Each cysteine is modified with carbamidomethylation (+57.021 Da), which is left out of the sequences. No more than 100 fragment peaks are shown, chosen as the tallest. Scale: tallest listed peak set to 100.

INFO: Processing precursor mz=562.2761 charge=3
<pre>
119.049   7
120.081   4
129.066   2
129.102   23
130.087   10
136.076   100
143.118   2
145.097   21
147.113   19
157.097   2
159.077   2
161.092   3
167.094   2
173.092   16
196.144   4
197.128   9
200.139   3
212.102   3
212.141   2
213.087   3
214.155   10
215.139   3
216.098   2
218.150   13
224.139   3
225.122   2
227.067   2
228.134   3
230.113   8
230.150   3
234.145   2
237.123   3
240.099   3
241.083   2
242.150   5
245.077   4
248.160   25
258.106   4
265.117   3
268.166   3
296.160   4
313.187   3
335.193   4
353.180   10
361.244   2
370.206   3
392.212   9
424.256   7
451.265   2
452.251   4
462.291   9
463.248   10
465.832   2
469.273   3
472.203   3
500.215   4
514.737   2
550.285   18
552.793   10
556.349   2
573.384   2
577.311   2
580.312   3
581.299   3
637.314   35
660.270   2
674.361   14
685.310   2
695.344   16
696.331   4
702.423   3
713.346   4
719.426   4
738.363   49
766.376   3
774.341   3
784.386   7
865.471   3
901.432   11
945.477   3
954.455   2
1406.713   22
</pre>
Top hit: QLAGVEDAYTSSAGSTK
Confidence: highly likely, 90%
PTMs: none
Molecular formula: C70H113N19O29
Theoretical neutral mass: 1683.7952 Da
Mass error: +6.7 ppm
Precursor neutral mass: 1683.806 Da
Specificity: one end was not made by the enzyme
Order taken from the database: Q1-L2, E6-D7
Fragment ions: 129.066 -> int AG, 129.102 -> y1-H2O+, 130.087 -> y1-NH3+, 136.076 -> imm. Y, 147.113 -> y1+, 157.097 -> int GV, 159.077 -> int SA, 214.155 -> a2+, 216.098 -> int SAG, 224.139 -> b2-H2O+, 225.122 -> b2-NH3+, 227.067 -> int ED-H2O, 228.134 -> int AGV, 230.150 -> y2-H2O+, 237.123 -> int YT-CO, 242.150 -> b2+, 245.077 -> int ED, 248.160 -> y2+, 265.117 -> int YT, 296.160 -> b3-NH3+, 313.187 -> b3+, 335.193 -> y3+, 353.180 -> b4-NH3+, 370.206 -> b4+, 392.212 -> y4+, 451.265 -> b5-H2O+, 452.251 -> b5-NH3+, 463.248 -> y5+, 469.273 -> b5+, 550.285 -> y6+, 580.312 -> b6-H2O+, 581.299 -> b6-NH3+, 637.314 -> y7+, 695.344 -> b7-H2O+, 696.331 -> b7-NH3+, 713.346 -> b7+, 738.363 -> y8+, 766.376 -> b8-H2O+, 784.386 -> b8+, 901.432 -> y9+, 954.455 -> y10-H2O+

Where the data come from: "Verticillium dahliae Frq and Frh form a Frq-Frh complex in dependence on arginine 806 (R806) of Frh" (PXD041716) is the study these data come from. Material from Verticillium dahliae JR2 was analysed. Sample details: strain: JR2; material: mycelium; medium: simulated xylem medium; time: 2 days; extract: GFP pull-down eluate. Digestion of the proteins employed trypsin. Instrument for these spectra: Q Exactive HF. Processing: isotope clusters collapsed and converted to charge 1; other peaks left as measured.